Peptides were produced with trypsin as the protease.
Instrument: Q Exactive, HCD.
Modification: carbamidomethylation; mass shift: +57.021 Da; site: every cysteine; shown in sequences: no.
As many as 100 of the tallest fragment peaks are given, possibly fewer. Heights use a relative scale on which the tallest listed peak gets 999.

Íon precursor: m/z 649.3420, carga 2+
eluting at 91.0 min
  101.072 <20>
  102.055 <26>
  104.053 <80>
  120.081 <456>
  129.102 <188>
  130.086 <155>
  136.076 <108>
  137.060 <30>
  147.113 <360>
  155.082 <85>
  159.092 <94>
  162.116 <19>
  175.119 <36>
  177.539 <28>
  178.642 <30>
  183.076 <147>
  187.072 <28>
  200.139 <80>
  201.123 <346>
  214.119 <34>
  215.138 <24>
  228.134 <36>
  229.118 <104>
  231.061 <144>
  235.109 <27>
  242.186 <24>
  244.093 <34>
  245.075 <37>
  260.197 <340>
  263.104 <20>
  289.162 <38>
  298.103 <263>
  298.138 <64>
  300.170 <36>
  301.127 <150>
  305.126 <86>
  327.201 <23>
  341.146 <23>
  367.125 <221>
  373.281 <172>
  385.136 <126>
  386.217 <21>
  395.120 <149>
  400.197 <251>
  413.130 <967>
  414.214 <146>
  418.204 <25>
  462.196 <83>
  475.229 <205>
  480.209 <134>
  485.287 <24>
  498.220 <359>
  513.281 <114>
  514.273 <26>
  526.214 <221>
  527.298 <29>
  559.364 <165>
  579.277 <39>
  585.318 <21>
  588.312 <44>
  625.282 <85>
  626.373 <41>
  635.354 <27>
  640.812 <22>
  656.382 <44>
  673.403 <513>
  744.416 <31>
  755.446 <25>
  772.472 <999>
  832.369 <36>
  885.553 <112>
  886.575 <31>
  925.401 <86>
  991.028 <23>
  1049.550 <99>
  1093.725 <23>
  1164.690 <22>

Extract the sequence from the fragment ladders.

The 2+ precursor ion, m/z 649.3420, has neutral mass 1296.669 Da.

Beginning at water plus a proton (19.018), read the y ions from the C-terminus:
y1 147.113: +128.095 = K
y2 260.197: +113.084 = L/I
y3 373.281: +113.084 = L/I
y4 559.364: +186.083 = W
y5 673.403: +114.039 = N
y6 772.472: +99.069 = V
y7 885.553: +113.081 = L/I
Taking the last y ion from MH+ leaves 412.12 = a gap, not read here

b series (read from the N-terminus; start 1.007, a proton):
b(n) 183.076: +182.069 = a gap, not read here
b(n) 298.103: +115.027 = D
b(n) 413.130: +115.027 = D
b(n) 526.214: +113.084 = L/I
b(n) 625.282: +99.068 = V
b(n) 925.401: +300.119 = a mass that would fit H + Y, or N + W
Step from the last b ion to MH+ less water: 354.27 = a gap, not read here

These singly charged ions give only part of the sequence: {182.069}DDLVNWLLK. Read L as L or I.

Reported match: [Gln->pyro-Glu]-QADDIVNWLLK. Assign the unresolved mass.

182.069 = [Gln->pyro-Glu]-QA (calculated 182.069)
The peptide's calculated mass is 1296.671 Da.

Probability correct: 99%
Peak annotations:
147.113  y(1)
260.197  y(2)
373.281  y(3)
559.364  y(4)
673.403  y(5)
772.472  y(6)
885.553  y(7)
183.076  b(2)
298.103  b(3)
413.130  b(4)
526.214  b(5)
625.282  b(6)
925.401  b(8)
129.102  y(1)-H2O
130.086  y(1)-NH3
242.186  y(2)-H2O
656.382  y(5)-NH3
755.446  y(6)-NH3
585.318  y(10)-NH3++
395.120  b(4)-H2O
155.082  a(2)
385.136  a(4)
498.220  a(5)
187.072  internal-AD
201.123  internal-DI-CO
214.119  internal-VN
229.118  internal-DI
231.061  internal-DD
300.170  internal-WL
301.127  internal-NW
327.201  internal-IVN
400.197  internal-VNW
414.214  internal-NWL
513.281  internal-IVNW
527.298  internal-NWLL
101.072  immonium Q
159.092  immonium W